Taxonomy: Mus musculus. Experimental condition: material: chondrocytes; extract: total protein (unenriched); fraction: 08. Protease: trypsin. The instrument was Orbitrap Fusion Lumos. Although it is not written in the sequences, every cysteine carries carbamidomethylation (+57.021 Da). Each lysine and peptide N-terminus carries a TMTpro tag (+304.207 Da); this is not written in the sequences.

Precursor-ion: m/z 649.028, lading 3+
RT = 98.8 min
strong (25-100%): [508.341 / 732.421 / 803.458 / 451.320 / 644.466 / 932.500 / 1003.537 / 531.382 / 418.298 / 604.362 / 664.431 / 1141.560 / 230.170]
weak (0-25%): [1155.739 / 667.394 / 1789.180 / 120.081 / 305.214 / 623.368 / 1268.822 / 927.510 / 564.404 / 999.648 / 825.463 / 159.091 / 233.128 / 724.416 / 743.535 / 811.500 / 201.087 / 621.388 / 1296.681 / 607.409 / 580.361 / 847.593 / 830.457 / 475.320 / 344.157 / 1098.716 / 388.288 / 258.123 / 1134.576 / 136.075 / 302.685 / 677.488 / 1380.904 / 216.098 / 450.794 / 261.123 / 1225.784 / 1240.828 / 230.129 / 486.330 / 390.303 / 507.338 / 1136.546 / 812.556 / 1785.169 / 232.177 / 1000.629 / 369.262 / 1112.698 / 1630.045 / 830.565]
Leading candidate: IGEQAEAMFGVGK - near certain
PTMs: only the fixed ones
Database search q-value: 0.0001
Fragment annotation: 508.341: y2+, 732.421: b4+, 803.458: b5+, 451.320: y1+, 932.500: b6+, 1003.537: b7+, 418.298: b1+, 604.362: b3+, 664.431: y4+, 120.081: imm. F, 305.214: whole tag, 811.500: y5+, 201.087: AE internal, 607.409: y3+, 475.320: b2+, 1134.576: b8+, 390.303: a1+
Probable co-eluting peptide: LLIVSTSPYSEK, charge 3, m/z 649.05; its peaks: 531.382: b2+, 580.361: y2+, 644.466: b3+, 667.394: y3+, 743.535: b4+, 830.457: y4+, 830.565: b5+, 927.510: y5+